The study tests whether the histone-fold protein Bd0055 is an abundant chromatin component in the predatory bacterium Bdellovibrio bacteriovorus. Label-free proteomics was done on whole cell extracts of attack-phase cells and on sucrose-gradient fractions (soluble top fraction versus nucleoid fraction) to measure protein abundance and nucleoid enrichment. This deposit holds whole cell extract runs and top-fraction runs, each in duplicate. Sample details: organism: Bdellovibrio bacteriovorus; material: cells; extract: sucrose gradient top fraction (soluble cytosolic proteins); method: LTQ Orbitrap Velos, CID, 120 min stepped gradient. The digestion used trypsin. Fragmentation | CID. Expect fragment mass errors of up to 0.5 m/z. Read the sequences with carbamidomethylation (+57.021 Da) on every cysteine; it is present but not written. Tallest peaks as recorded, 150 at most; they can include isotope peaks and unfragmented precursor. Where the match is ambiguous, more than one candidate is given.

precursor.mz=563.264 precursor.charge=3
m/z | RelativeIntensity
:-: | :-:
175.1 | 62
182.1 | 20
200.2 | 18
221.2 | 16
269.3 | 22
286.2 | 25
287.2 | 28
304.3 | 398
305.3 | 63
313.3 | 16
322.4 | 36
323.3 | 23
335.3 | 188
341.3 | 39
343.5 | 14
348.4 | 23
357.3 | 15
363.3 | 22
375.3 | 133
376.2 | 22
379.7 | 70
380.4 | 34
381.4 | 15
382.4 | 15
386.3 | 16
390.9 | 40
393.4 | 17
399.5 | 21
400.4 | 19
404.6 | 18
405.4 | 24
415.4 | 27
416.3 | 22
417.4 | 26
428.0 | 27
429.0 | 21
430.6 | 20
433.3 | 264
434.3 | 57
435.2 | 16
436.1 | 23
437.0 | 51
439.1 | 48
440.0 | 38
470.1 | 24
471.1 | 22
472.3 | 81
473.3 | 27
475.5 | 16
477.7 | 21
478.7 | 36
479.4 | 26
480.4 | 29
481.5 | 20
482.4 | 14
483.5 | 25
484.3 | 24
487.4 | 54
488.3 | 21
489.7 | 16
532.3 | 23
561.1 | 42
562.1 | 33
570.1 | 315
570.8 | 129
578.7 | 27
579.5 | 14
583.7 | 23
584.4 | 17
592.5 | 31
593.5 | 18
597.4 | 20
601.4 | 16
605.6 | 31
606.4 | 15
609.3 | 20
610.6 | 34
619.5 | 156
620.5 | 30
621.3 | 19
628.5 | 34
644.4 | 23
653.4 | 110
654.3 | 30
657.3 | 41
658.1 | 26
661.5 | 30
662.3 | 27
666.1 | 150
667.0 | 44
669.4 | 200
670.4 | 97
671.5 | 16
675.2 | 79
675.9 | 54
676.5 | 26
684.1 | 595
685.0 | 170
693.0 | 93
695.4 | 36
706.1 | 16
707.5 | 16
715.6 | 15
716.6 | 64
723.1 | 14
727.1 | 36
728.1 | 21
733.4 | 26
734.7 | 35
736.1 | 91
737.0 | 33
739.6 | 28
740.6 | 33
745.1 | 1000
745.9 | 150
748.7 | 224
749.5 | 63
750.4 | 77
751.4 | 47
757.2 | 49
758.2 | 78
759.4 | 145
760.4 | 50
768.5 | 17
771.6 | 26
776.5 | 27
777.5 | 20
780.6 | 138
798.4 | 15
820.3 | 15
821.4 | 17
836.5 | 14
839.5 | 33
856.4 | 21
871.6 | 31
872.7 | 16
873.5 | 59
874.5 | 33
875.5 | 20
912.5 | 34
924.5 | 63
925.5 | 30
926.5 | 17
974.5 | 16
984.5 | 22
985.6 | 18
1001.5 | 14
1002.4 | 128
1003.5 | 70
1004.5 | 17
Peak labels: y1 (175.1) | y2 (304.3) | y3 (433.3) | y4 (532.3) | y5 (669.4) | y5^2 (335.3) | y7 (912.5) | y10^2 (666.1) | y12^2 (745.1) | y13^2 (780.6) | b6 (661.5) | b7 (776.5) | b12^2 (693.0) | y12-18^2 (736.1) | b7-17 (759.4) | b10-18^2 (570.1) | b11-18^2 (619.5) | b12-18^2 (684.1) | b13-18^2 (748.7) | y3 iso1 (434.3) | y5 iso1 (670.4) | b7-17 iso1 (760.4)
Peptide call: QAGTFRDNEHVEER
Reliability: 0.99
Modifications: none | Elemental formula: C69H106N24O26 | Calculated monoisotopic mass: 1686.7710 Da | Cleavages seen: 10 of 13 | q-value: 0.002 | Source protein: Large ribosomal subunit assembly factor BipA (bipA, A0A150WCS3) | Position in protein: 31-44 | Species: Bdellovibrio bacteriovorus | Observed mass: 1686.770 Da